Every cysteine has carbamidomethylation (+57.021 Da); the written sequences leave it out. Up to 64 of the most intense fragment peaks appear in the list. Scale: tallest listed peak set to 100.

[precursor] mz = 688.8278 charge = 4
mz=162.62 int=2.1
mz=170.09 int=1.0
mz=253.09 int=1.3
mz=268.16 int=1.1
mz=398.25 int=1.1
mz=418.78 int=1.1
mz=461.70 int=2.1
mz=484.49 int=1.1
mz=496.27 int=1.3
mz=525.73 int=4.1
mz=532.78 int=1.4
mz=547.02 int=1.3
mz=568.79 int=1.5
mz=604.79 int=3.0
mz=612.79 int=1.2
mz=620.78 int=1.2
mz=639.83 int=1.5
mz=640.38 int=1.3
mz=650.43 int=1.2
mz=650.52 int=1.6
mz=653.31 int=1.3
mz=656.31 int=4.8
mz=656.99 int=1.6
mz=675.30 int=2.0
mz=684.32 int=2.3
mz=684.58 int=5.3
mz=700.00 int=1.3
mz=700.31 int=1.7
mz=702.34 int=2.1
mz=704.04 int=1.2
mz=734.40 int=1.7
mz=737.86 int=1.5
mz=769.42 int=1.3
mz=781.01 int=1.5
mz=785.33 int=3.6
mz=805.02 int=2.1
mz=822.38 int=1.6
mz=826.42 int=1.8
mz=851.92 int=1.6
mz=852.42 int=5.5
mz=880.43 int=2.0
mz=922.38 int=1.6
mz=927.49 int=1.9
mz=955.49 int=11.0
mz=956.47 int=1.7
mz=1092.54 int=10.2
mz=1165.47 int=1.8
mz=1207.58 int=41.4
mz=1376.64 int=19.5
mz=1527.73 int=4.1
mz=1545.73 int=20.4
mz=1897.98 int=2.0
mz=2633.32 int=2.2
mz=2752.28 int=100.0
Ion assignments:
mz,ion
656.31,y6
785.33,y7 +E
461.70,y8(2+) +H
525.73,y10(2+) +GA
1165.47,y11 +D
675.30,y13(2+) +AL
1545.73,y15 +PV
398.25,b3 +RLQ
640.38,b5 +IE
769.42,b6 +E
955.49,b8 +GE
1092.54,b9 +H
1207.58,b10 +D
702.34,b12(2+) +PV
737.86,b13(2+) +A
851.92,b15(2+) +LD
880.43,b16(2+) +G
1527.73,y15-H2O
822.38,y16-NH3(2+)
927.49,a8
684.32,p-H2O(4+)
684.58,p-NH3(4+)
1376.64,p(2+)
2752.28,p
253.09,int HD
268.16,int PVA
496.27,int PVALD
Top hit: RLQIEEGEHDPVALDGAHEN[+0.9840]GAHEK
Probability: 0.90
Competing matches: n/a
Chemical formula: C115H178N36O43 | Calculated monoisotopic mass: 2751.2848 Da | Mass error: -1.0 ppm | Share of listed intensity explained: 84% | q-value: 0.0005 | Order not shown by the fragments: R1-Q3, I4-E5, G7-E8, P11-V12, N20-K25

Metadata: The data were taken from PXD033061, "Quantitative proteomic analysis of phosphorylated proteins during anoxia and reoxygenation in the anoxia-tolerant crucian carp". The sample was obtained from Carassius carassius. Conditions of this sample: material: brain; extract: phosphopeptides (TiO2 enrichment). Proteolytic enzyme: trypsin. The mass spectrometer was Q Exactive.